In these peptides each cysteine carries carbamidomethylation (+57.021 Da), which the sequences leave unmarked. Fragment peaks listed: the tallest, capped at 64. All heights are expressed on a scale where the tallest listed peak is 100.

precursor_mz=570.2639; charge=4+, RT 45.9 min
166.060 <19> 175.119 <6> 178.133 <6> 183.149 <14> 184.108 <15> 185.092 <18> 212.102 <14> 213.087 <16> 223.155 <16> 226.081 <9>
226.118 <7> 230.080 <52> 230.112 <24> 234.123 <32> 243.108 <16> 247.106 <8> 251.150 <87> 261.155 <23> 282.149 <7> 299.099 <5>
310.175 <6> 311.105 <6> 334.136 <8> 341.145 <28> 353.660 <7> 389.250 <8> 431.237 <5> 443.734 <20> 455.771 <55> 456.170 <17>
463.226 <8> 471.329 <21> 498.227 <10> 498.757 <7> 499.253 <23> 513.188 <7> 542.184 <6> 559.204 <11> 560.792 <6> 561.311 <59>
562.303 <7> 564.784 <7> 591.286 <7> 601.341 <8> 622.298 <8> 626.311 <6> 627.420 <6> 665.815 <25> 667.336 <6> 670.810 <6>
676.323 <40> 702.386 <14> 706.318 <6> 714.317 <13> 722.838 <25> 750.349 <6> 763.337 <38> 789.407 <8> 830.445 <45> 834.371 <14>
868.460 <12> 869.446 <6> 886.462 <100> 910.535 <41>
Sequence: LHPDQDGANSDNQPIDGDKNK
Est. probability: 99%
Modifications: none
Elemental formula: C92H144N30O38
Calculated monoisotopic mass: 2277.0258 Da
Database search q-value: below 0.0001
Protein match: PDZ domain-containing protein (TRIADDRAFT_13274, B3RY40)
Position in protein: 100-120
Order taken from the database: L1-H2, P3-D4, N12-Q13, D16-D18, N20-K21
Peak labels:
m/z 261.155: y2+
m/z 389.250: y3+
m/z 676.323: y6+
m/z 789.407: y7+
m/z 886.462: y8+
m/z 443.734: y8++
m/z 564.784: y10++
m/z 622.298: y11++
m/z 665.815: y12++
m/z 722.838: y13++
m/z 251.150: b2+
m/z 463.226: b4+
m/z 591.286: b5+
m/z 706.318: b6+
m/z 353.660: b6++
m/z 763.337: b7+
m/z 834.371: b8+
m/z 868.460: y8-H2O+
m/z 498.757: y9-H2O++
m/z 499.253: y9-NH3++
m/z 714.317: y13-NH3++
m/z 223.155: a2+
m/z 185.092: internal PD-CO
m/z 213.087: internal PD
m/z 226.118: internal QP
m/z 243.108: internal NQ
m/z 341.145: internal PDQ
m/z 456.170: internal PDQD
m/z 626.311: internal PIDGDK

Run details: Source species: Trichoplax sp. H2. Experimental condition: material: whole animals. Proteins were cut into peptides with trypsin. Precursors were fragmented using HCD; instrument: Q Exactive.